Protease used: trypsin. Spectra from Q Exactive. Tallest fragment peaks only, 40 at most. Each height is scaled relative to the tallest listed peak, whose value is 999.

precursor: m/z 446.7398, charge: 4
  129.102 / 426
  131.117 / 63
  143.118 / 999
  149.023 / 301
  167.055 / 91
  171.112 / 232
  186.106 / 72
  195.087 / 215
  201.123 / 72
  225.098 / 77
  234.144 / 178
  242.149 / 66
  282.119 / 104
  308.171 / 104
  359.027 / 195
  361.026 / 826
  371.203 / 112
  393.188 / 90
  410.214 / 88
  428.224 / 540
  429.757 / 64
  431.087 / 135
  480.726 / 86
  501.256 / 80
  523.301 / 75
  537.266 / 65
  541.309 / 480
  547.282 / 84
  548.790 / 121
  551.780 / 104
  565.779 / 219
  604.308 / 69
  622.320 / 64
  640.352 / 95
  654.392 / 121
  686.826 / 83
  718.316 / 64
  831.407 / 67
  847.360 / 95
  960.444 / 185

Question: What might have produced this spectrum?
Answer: GILKKGDEC(cam)ELLGHSK [confident]

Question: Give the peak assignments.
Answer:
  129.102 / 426 [y1-H2O]
  131.117 / 63 [?]
  143.118 / 999 [a2]
  149.023 / 301 [?]
  167.055 / 91 [?]
  171.112 / 232 [b2]
  186.106 / 72 [y3 2+]
  195.087 / 215 [GH internal]
  201.123 / 72 [?]
  225.098 / 77 [HS internal]
  234.144 / 178 [y2]
  242.149 / 66 [?]
  282.119 / 104 [GHS internal]
  308.171 / 104 [LGH internal]
  359.027 / 195 [?]
  361.026 / 826 [?]
  371.203 / 112 [y3]
  393.188 / 90 [?]
  410.214 / 88 [y4-H2O]
  428.224 / 540 [y4]
  429.757 / 64 [?]
  431.087 / 135 [?]
  480.726 / 86 [?]
  501.256 / 80 [b9 2+]
  523.301 / 75 [y5-H2O]
  537.266 / 65 [?]
  541.309 / 480 [y5]
  547.282 / 84 [?]
  548.790 / 121 [?]
  551.780 / 104 [?]
  565.779 / 219 [b10 2+]
  604.308 / 69 [?]
  622.320 / 64 [b11 2+]
  640.352 / 95 [?]
  654.392 / 121 [y6]
  686.826 / 83 [y12 2+]
  718.316 / 64 [?]
  831.407 / 67 [?]
  847.360 / 95 [?]
  960.444 / 185 [?]

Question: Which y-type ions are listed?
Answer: y2, y3, y4, y5, y6 and y12.

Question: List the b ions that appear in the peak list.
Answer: b2, b9, b10 and b11.

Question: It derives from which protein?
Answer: Elongation factor Tu, mitochondrial (TUFM, P49411, Homo sapiens), residues 285 to 300.

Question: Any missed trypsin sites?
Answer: It contains 2, located after K4 and K5.